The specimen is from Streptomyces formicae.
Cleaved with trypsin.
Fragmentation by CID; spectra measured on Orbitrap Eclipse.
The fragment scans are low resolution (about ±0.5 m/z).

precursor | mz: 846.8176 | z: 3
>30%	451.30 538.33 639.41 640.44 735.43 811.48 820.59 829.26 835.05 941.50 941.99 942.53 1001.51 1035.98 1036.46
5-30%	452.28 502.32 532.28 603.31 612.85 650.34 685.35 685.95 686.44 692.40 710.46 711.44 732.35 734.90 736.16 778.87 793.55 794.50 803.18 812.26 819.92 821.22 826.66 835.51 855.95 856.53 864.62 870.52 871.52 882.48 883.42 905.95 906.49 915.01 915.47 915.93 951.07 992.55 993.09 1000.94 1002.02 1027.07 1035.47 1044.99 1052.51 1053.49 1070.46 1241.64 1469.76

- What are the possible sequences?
  #1 (+304.21)-INPQIGGGSIGAVSTATATSK(+304.21)	99%

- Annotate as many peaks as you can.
  y1+ 451.30, y1+ iso1 452.28, b2+ 532.28, y2+ 538.33, y3+ 639.41, y3+ iso1 640.44, b11++ 650.34, b12++ 685.35, y4-H2O+ 692.40, y4+ 710.46, y4+ iso1 711.44, b13++ 734.90, b14++ 778.87, y5-H2O+ 793.55, y5-NH3+ 794.50, y5+ 811.48, b15-H2O++ 819.92, b15++ 829.26, y16++ 835.05, b16++ 864.62, b5+ 870.52, y6+ 882.48, b17-H2O++ 905.95, b17++ 915.47, b18-H2O++ 941.50, b19++ 1001.51, b20++ 1044.99, y8+ 1070.46, b10+ 1241.64

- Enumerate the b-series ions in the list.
  b2, b5, b10, b11, b12, b13, b14, b15, b16, b17, b19 and b20.

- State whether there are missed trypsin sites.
  There are none.

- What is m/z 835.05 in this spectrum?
  m/z 835.05 is y16++: the last 16 residues (GGGSIGAVSTATATSK), charge 2+.

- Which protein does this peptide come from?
  Diaminopimelate decarboxylase (KY5_3259, A0A291Q9V7), residues 170 to 190.